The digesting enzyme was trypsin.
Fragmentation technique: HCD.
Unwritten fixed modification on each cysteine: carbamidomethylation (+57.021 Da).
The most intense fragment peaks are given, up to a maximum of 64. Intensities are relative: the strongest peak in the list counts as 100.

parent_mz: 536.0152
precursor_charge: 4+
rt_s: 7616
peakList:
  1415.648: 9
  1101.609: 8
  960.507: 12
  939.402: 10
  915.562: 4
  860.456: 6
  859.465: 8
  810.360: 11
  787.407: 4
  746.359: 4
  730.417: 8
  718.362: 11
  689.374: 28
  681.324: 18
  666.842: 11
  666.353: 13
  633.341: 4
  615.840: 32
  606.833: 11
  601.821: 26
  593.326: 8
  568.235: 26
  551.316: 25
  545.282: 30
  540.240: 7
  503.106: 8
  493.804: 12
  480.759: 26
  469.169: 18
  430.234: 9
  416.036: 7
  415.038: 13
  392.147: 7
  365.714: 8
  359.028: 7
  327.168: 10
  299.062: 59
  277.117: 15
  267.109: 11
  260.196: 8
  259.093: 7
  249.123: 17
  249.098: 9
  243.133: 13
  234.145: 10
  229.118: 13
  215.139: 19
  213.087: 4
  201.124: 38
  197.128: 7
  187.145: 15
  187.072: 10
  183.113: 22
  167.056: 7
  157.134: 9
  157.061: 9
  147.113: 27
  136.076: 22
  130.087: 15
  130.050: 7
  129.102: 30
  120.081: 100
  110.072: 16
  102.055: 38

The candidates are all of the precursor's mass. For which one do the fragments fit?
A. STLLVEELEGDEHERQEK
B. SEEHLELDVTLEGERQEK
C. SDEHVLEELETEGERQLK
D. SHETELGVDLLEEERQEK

C, sequence SDEHVLEELETEGERQLK. Matching b and y ions: 1 for A, 2 for B, 17 for C and 1 for D.

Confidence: 99%
Annotated peaks: [(102.055, "immonium E"), (110.072, "immonium H"), (129.102, "y1-H2O"), (130.087, "y1-NH3"), (147.113, "y1"), (260.196, "y2"), (365.714, "y6^2"), (430.234, "y7^2"), (469.169, "b4"), (480.759, "y8^2"), (540.240, "a5"), (545.282, "y9^2"), (568.235, "b5"), (601.821, "y10^2"), (666.353, "y11^2"), (681.324, "b6"), (730.417, "y6"), (787.407, "y13^2"), (810.360, "b7"), (859.465, "y7"), (939.402, "b8"), (960.507, "y8")]